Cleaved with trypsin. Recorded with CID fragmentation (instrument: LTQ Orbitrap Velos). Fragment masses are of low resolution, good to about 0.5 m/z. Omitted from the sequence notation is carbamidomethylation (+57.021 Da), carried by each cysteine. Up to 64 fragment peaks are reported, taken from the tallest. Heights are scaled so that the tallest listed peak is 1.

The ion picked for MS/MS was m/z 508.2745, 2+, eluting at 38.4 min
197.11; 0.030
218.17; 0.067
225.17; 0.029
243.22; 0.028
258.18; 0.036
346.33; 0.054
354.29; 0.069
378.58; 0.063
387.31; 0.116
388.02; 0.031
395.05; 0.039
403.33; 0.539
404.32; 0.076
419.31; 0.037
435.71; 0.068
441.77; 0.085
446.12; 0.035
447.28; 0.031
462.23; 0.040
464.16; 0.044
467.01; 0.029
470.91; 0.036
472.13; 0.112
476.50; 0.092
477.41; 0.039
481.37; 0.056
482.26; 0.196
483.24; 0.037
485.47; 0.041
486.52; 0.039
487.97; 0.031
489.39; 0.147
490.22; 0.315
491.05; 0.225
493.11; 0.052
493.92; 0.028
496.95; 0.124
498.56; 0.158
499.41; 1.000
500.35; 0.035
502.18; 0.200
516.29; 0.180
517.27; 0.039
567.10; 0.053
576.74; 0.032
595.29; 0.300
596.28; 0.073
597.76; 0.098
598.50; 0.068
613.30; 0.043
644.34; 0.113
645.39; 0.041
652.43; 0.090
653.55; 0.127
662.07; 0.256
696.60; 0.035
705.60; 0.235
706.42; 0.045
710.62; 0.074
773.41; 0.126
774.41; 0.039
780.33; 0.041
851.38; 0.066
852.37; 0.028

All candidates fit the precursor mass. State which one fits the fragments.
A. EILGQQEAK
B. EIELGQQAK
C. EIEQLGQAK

EIEQLGQAK (C). Matched b and y ions per candidate: 4 for A, 7 for B and 11 for C.

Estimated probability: 0.99
Labelled peaks: precursor-H2O++ 499.41, y4+ 403.33, b5-H2O+ 595.29, b4-H2O+ 482.26, y5+ 516.29, y7+ 773.41, y7++ 387.31, y6+ 644.34, b6-H2O+ 652.43, y4+ isotope 404.32, b3-H2O+ 354.29, y2+ 218.17, b8-H2O+ 851.38, y3+ 346.33, b5+ 613.30, y6+ isotope 645.39, b7-H2O+ 780.33, y5+ isotope 517.27, y7+ isotope 774.41, b2-H2O+ 225.17, b2+ 243.22